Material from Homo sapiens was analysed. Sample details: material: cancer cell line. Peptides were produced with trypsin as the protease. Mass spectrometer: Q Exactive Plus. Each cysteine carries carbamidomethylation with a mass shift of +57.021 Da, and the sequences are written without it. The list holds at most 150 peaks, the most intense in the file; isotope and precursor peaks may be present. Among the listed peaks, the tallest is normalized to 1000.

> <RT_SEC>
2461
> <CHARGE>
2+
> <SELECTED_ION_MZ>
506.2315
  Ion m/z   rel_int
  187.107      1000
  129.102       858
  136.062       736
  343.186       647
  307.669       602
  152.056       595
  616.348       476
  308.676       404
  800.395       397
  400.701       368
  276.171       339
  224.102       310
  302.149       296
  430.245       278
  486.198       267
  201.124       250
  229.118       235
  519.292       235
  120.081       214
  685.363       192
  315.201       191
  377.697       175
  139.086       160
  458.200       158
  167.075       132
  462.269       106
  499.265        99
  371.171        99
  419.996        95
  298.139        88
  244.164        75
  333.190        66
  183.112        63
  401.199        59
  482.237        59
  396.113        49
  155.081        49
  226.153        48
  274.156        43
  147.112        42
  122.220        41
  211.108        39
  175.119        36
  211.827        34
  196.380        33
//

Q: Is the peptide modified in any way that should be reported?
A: Yes, this peptide has phosphorylation on S3.

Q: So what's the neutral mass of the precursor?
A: The calculation (m/z − 1.00728) × 2 returns 1010.448 Da.

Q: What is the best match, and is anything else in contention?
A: IDS(ph)PGFKPA
Reliability: very strong, 99%
Close rivals: none in contention

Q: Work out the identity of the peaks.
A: 187.11 -> y2; 343.19 -> y7-H3PO4^2+; 616.35 -> y6; 308.68 -> y6^2+; 800.40 -> y8-H3PO4; 400.70 -> y8-H3PO4^2+; 276.17 -> FK internal; 302.15 -> PGF internal; 430.25 -> PGFK internal; 201.12 -> a2; 229.12 -> b2; 519.29 -> y5; 120.08 -> immonium F; 685.36 -> y7-H3PO4; 315.20 -> y3; 462.27 -> y4; 298.14 -> b3-H3PO4; 333.19 -> GFK internal; 401.20 -> y8-H3PO4^2+ isotope; 396.11 -> b3; 155.08 -> PG internal; 226.15 -> KP internal; 211.11 -> b2-H2O

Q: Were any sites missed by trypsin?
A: No missed cleavages.

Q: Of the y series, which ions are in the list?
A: y2, y3, y4, y5 and y6.